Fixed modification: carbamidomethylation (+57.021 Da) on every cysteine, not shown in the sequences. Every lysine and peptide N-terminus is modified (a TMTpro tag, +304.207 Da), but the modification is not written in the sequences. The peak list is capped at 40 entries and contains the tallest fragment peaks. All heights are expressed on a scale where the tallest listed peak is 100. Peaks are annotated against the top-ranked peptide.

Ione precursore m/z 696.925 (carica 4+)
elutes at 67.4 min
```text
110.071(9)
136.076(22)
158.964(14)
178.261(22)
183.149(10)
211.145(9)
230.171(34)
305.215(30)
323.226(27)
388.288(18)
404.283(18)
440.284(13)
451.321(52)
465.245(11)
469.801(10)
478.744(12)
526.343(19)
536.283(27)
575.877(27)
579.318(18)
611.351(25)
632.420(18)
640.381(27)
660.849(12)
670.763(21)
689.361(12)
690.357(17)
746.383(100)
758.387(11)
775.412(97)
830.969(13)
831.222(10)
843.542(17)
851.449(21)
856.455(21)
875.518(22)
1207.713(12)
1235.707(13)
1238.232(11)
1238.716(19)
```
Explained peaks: 136.076 -> Y immonium; 305.215 -> intact tag; 469.801 -> b3 2+; 526.343 -> b4 2+; 575.877 -> b5 2+; 632.420 -> b6 2+; 670.763 -> b9 3+; 758.387 -> y7-NH3; 775.412 -> y7; 1207.713 -> y8
Sequences that fit:
1. KNSLVLQWKPPVYSGR | 0.90
Calculated mass: 2783.6632 Da
Bonds covered: 6 of 15
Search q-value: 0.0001
Protein match: Myomesin-1 (Myom1, Q62234)
Protein positions: 1034-1049
Protein's organism: Mus musculus

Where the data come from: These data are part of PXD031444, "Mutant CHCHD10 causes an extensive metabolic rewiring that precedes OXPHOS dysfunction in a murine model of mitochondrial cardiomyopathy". Material from Mus musculus was analysed. Recorded for this sample: material: heart. enzyme=trypsin. The instrument was Orbitrap Fusion Lumos, and the fragmentation method was HCD.